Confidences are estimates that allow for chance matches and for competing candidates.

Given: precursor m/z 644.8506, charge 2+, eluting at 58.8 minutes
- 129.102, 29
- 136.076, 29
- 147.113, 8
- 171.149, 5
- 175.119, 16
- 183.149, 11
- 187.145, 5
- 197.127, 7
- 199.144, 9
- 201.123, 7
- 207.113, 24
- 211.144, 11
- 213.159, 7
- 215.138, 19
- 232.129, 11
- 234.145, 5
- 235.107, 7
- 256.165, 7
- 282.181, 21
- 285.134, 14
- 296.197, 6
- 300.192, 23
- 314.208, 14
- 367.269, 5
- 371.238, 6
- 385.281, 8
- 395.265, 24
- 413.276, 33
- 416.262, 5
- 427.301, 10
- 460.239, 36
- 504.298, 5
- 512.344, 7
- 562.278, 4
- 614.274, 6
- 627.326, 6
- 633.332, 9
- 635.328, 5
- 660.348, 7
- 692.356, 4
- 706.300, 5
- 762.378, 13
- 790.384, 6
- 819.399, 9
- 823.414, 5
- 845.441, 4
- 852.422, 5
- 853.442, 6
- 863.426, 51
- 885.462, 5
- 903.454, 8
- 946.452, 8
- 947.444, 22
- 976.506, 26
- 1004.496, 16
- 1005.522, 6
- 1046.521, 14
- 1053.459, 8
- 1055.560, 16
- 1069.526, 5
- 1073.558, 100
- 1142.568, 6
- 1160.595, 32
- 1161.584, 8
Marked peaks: y1 = 175.119; y4 = 504.298; y5 = 633.332; y6 = 762.378; y7 = 863.426; y8 = 976.506; y9 = 1073.558; y10 = 1160.595; y9-H2O = 1055.560; y10-H2O = 1142.568
Candidate sequences:
1. KSPLTEEVVMR | 0.99
Formula: C55H97N15O18S
Precursor mass error: +0.8 ppm
Explained intensity: 32%
Bond coverage: 8 of 10
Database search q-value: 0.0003
From protein: NADP-dependent oxidoreductase domain-containing protein (g.31496, A0A1B6EUT8)
Location: 205-215
Observed mass: 1287.687 Da
Stretches of unproven order: V8-M10

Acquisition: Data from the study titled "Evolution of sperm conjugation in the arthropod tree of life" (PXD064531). Sample details: organism: Cuerna striata; material: spermatostyles (pooled from several males); extract: SDS-PAGE gel slice, in-gel tryptic digest; fraction: gel slice 3. The digestion used trypsin. Note that the instrument was Orbitrap Fusion Lumos.